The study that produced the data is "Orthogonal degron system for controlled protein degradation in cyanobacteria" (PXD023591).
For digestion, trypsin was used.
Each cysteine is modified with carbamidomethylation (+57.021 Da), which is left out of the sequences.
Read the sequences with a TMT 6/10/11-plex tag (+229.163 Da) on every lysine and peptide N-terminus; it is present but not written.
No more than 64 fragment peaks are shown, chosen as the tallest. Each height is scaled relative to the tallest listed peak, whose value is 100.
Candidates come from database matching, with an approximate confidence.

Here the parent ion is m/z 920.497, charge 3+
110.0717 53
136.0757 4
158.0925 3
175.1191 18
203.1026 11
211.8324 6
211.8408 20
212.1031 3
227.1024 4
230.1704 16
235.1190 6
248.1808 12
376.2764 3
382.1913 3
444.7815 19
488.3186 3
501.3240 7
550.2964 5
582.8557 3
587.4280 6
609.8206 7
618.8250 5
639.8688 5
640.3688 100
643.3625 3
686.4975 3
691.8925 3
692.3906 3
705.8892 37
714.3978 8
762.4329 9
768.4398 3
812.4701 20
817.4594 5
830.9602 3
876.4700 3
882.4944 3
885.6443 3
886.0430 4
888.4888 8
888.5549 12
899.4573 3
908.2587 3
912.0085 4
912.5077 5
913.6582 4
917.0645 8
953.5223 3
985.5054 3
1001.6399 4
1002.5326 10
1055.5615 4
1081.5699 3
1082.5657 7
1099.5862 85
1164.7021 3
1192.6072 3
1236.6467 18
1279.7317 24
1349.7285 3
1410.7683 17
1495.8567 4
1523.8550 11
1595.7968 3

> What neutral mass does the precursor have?
Computed: 2758.469 Da. Method: (m/z − 1.00728) × 3.

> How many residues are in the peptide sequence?
The peptide is 20 residues long.

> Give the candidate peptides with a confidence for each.
- KVSDLYDMIHPNANNTLTVR (99%)

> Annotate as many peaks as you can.
110.0717: imm H, 136.0757: imm Y, 158.0925: y1-17, 175.1191: y1, 212.1031: internal PN, 230.1704: intact tag, 235.1190: internal HP, 382.1913: internal MIH, 444.7815: b4(2+), 488.3186: y4, 501.3240: b5(2+), 550.2964: y10(2+), 582.8557: b6(2+), 587.4280: b1, 609.8206: y11-18(2+), 618.8250: y11(2+), 640.3688: b7(2+), 686.4975: b2, 705.8892: b8(2+), 762.4329: b9(2+), 817.4594: y7, 830.9602: b10(2+), 888.4888: y8, 888.5549: b4, 985.5054: y9-17, 1001.6399: b5, 1002.5326: y9, 1081.5699: y10-18, 1082.5657: y10-17, 1099.5862: y10, 1164.7021: b6, 1236.6467: y11, 1279.7317: b7, 1349.7285: y12, 1410.7683: b8, 1495.8567: a9, 1523.8550: b9, 1595.7968: y14

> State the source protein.
1-Cys peroxiredoxin (Synpcc7942_2449, Q31KE0), residues 103 to 122 (other genes whose proteins hold it: 1).